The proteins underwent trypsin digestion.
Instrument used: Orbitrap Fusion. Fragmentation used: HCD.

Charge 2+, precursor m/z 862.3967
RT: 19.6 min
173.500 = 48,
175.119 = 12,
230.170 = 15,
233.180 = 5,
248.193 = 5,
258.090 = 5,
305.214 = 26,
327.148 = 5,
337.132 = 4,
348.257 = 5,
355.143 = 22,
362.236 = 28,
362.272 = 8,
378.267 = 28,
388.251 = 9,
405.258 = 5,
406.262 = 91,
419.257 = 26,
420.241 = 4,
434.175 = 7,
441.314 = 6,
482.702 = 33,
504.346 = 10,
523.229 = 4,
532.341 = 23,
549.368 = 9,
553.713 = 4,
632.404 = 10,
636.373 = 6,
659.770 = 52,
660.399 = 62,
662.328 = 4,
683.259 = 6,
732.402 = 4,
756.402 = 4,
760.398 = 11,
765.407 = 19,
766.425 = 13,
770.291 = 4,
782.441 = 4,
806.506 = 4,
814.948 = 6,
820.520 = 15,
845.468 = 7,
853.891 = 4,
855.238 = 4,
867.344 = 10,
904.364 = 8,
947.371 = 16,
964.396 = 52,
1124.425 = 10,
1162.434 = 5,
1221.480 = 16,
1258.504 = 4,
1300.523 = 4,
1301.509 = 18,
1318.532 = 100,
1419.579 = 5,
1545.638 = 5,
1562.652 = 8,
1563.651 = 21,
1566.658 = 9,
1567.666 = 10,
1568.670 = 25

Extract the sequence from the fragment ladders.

The neutral mass calculated from the precursor m/z 862.3967 and charge 2+ is 1722.779 Da.

With water plus a proton (19.018) as the starting point, the y ladder from the C-terminus reads:
y1 175.119: +156.101 = R
y? 523.229: +348.110 = an unread stretch
y? 683.259: +160.030 = C(+57.02)
y? 770.291: +87.032 = S
y? 867.344: +97.053 = P
y? 964.396: +97.052 = P
y? 1124.425: +160.029 = C(+57.02)
y? 1221.480: +97.055 = P
y? 1318.532: +97.052 = P
Delta mass, final y ion to intact peptide (MH+): 405.25 = T with the terminal +304.21

Reading the b ions from the N-terminus, with a proton (1.007) as the start:
b1 406.262: +405.255 = T with the terminal +304.21
b? 760.398: +354.136 = an unread stretch

That gives (+304.21)-TPPC(+57.02)PPSC(+57.02)[348.110]R; these steps do not settle the rest.

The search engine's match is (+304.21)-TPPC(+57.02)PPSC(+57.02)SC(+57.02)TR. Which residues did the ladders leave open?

The gap of 348.110 is SC(+57.02)T, calculated 348.110.
Its calculated mass is 1722.781 Da, and the precursor gives 1722.779.

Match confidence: 99%
Annotated peaks: 175.119 (y(1)), 258.090 (int(PC(+57.02))), 305.214 (intact tag), 355.143 (int(PPC(+57.02))), 378.267 (a(1)), 406.262 (b(1)), 434.175 (y(7)(2+)), 482.702 (y(8)(2+)), 523.229 (y(4)), 553.713 (y(9)-H2O(2+)), 659.770 (y(11)(2+)), 683.259 (y(5)), 732.402 (a(4)), 760.398 (b(4)), 770.291 (y(6)), 853.891 (prec-NH3(2+)), 867.344 (y(7)), 947.371 (y(8)-NH3), 964.396 (y(8)), 1124.425 (y(9)), 1221.480 (y(10)), 1300.523 (y(11)-H2O), 1301.509 (y(11)-NH3), 1318.532 (y(11))